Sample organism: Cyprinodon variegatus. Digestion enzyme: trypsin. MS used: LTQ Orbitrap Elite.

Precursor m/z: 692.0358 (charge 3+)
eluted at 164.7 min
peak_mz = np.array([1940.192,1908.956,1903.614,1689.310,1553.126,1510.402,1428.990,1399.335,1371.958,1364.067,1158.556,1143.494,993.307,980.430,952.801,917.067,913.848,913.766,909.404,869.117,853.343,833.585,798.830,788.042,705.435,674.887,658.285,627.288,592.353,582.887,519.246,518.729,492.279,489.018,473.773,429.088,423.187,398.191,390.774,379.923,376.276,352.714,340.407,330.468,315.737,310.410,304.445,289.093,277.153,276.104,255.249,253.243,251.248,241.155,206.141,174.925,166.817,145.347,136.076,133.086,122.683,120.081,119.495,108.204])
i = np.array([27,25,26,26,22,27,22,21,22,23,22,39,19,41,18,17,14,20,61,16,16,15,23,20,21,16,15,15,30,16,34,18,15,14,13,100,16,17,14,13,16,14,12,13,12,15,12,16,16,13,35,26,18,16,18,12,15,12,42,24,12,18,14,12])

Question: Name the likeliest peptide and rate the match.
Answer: [TMT6plex]-C[Carbamidomethyl]EFQDAYLLLSEK[TMT6plex] (confidence 0.99)

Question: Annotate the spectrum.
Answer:
120.081  imm. F
136.076  imm. Y
376.276  y1
519.246  b2
592.353  y3
705.435  y4
909.404  b5
980.430  b6
1143.494  b7